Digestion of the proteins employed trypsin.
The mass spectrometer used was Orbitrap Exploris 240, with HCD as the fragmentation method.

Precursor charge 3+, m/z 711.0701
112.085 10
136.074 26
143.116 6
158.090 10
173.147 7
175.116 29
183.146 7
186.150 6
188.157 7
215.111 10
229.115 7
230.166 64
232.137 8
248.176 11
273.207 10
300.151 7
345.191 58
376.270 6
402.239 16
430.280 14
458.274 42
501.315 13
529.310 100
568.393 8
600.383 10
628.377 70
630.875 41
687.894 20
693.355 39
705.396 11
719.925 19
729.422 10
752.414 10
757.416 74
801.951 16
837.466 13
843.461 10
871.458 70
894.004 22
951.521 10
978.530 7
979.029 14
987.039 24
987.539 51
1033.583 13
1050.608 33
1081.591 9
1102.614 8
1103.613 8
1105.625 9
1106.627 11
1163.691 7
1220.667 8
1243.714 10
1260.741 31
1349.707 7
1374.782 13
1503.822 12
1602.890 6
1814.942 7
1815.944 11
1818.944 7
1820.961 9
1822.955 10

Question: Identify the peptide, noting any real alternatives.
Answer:
* (+229.16)-DLAVENPIK(+229.16)YQGLGR (near certain)

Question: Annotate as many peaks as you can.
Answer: immonium R-NH3 = 112.085, immonium Y = 136.074, y1-NH3 = 158.090, y1 = 175.116, y2-NH3 = 215.111, internal-VE = 229.115, whole tag = 230.166, y2 = 232.137, internal-AVE = 300.151, b1 = 345.191, y4 = 402.239, a2 = 430.280, b2 = 458.274, a3 = 501.315, b3 = 529.310, internal-PIK(+229.16) = 568.393, a4 = 600.383, b4 = 628.377, y9²⁺ = 630.875, y10²⁺ = 687.894, y6 = 693.355, prec-NH3³⁺ = 705.396, b9²⁺ = 719.925, a5 = 729.422, y11²⁺ = 752.414, b5 = 757.416, y12²⁺ = 801.951, y13²⁺ = 837.466, a6 = 843.461, b6 = 871.458, y7-NH3 = 1033.583, y7 = 1050.608, b8 = 1081.591, y8 = 1163.691, y9-NH3 = 1243.714, y9 = 1260.741, y10 = 1374.782, y11 = 1503.822, y12 = 1602.890

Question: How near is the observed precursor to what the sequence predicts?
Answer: Calculated m/z: 711.0807; error: -14.9 ppm.

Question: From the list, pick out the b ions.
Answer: b1, b2, b3, b4, b5, b6, b8 and b9.

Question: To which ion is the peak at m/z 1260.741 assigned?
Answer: The identity of the m/z 1260.741 peak is y9: the last 9 residues (PIKYQGLGR), charge 1+.

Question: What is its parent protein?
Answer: Mitochondrial chaperone BCS1 (Bcs1l, Q9CZP5), residues 292 to 306.